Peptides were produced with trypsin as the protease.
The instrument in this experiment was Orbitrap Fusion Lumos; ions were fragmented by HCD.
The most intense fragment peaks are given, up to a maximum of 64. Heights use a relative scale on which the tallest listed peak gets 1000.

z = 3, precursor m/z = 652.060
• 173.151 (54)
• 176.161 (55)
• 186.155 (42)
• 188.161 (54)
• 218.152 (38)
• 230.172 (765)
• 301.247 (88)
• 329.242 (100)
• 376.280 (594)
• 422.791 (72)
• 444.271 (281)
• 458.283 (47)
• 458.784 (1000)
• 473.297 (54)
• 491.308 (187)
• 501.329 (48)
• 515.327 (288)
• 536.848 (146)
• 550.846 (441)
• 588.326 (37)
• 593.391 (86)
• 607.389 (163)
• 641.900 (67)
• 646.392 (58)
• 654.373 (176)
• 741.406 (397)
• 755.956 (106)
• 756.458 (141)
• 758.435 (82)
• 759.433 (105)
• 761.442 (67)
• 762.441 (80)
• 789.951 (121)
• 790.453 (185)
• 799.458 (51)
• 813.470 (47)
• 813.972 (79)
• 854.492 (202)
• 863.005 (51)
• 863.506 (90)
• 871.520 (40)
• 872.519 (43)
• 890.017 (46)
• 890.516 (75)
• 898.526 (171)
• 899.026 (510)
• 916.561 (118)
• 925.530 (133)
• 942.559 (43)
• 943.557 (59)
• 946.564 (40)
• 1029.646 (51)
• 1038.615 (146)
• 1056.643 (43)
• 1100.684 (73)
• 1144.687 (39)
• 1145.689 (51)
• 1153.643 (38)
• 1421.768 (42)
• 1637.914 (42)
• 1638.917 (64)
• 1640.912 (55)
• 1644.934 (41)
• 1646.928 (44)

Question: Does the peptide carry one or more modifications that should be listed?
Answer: Yes. Reportable: a TMT 6/10/11-plex tag on the N-terminus, a TMT 6/10/11-plex tag on K3 and a TMT 6/10/11-plex tag on K11.

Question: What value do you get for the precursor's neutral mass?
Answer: Subtract 1.00728 from the m/z and multiply the result by 3: 1953.158 Da.

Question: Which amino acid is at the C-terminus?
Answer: It is lysine (K).

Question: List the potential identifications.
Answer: (+229.16)-VDK(+229.16)DLALSYDK(+229.16)
Chance of being right: 99%

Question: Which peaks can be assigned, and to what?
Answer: y1 = 376.280; y2 = 491.308; y3 = 654.373; y4 = 741.406; y5 = 854.492; y6 = 925.530; y7 = 1038.615; y8 = 1153.643; y9 2+ = 755.956; y10 2+ = 813.470; b1 = 329.242; b2 = 444.271; b4 = 916.561; b4 2+ = 458.784; b5 = 1029.646; b5 2+ = 515.327; b6 = 1100.684; b6 2+ = 550.846; b7 2+ = 607.389; b10 2+ = 789.951; y2-H2O = 473.297; b8-H2O 2+ = 641.900; a1 = 301.247; precursor-NH3 3+ = 646.392; int DK(+229.16)D = 588.326; whole tag = 230.172; y9 2+ isotope = 756.458; b10 2+ isotope = 790.453; y10 2+ isotope = 813.972

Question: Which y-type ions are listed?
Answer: y1, y2, y3, y4, y5, y6, y7, y8, y9 and y10.

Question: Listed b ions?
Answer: b1, b2, b4, b5, b6, b7 and b10.